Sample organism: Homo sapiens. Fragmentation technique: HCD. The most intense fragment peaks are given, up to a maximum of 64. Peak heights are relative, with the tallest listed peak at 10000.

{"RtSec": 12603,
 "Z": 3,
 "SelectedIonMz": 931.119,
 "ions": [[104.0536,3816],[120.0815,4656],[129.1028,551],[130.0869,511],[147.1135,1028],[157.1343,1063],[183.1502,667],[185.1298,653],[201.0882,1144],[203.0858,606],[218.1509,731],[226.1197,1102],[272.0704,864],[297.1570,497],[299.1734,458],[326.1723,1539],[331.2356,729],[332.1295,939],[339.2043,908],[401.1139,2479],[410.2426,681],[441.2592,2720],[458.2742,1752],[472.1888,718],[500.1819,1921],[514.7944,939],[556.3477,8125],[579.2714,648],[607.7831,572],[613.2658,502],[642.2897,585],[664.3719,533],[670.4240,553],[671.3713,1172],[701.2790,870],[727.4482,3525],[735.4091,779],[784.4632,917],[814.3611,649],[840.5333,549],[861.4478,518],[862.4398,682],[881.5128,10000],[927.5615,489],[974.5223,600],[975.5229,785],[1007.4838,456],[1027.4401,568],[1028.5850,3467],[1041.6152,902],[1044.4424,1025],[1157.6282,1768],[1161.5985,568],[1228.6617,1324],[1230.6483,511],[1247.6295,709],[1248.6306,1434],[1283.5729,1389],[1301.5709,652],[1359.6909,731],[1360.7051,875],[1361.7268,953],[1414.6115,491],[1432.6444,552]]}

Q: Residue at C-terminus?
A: K = lysine.

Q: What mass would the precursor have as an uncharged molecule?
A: Take the m/z, subtract 1.00728, multiply what remains by 3, and you get 2790.335 Da.

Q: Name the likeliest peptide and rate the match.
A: ALNDDGDLTELGSMMAEFPLDPQLAK (almost certain, 99%)

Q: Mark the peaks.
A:
881.5128  y8
556.3477  y5
120.0815  immonium F
104.0536  immonium M
1028.5850  y9
441.2592  y8²⁺
1157.6282  y10
326.1723  internal PLD
1283.5729  b13-H2O
1228.6617  y11
671.3713  y6
201.0882  internal AE
226.1197  internal PQ
157.1343  a2
147.1135  y1
1044.4424  b10
332.1295  internal MAE
514.7944  y9²⁺
784.4632  y7
339.2043  internal PQL
1360.7051  y12 13C
701.2790  b7
218.1509  y2
1359.6909  y12
331.2356  y3
410.2426  internal PQLA
185.1298  b2
1301.5709  b13
814.3611  b8
203.0858  internal MA
1027.4401  b10-NH3
1432.6444  b14
129.1028  y1-H2O
664.3719  internal PLDPQL
130.0869  y1-NH3
1414.6115  b14-H2O
299.1734  b3

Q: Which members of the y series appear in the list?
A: y1, y2, y3, y5, y6, y7, y8, y9, y10, y11 and y12.

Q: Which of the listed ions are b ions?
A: b2, b3, b7, b8, b10, b13 and b14.

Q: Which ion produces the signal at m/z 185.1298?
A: That's b2 at m/z 185.1298, in other words the first 2 residues (AL), charge 1+.